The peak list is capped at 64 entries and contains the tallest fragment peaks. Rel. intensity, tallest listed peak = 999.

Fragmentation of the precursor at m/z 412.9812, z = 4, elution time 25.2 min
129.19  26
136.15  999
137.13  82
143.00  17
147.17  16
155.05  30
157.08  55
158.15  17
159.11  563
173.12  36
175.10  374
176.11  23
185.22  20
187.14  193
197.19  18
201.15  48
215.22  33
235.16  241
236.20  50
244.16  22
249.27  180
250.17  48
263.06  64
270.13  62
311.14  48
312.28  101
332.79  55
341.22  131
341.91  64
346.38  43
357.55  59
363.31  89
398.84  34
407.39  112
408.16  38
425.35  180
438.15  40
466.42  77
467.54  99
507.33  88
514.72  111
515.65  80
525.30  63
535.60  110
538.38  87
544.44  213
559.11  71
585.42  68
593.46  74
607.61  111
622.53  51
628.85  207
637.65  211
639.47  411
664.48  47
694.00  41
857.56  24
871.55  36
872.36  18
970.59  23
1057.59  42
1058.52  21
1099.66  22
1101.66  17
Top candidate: VYLSVGPHDRPPRR (confident)
Modified residues: none
Precursor mass error: -0.0 ppm
Bond coverage: 8 of 13
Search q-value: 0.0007
Peak labels: Y immonium at 136.15; y1 at 175.10; a2 at 235.16; b2 at 263.06; y7+++ at 312.28; y5++ at 341.22; y9+++ at 363.31; y6++ at 398.84; y11+++ at 425.35; y7++ at 467.54; y4-H2O or y8-NH3++ at 507.33; y4 at 525.30; y9-H2O++ or y9-NH3++ at 535.60; y9++ at 544.44; y11++ at 637.65; y5-NH3 at 664.48; y12++ at 694.00

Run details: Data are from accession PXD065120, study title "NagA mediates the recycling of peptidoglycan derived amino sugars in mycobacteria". Species: Mycolicibacterium smegmatis. Digest: trypsin. Recorded on Orbitrap Fusion. The fragment scans are low resolution (about ±0.5 m/z).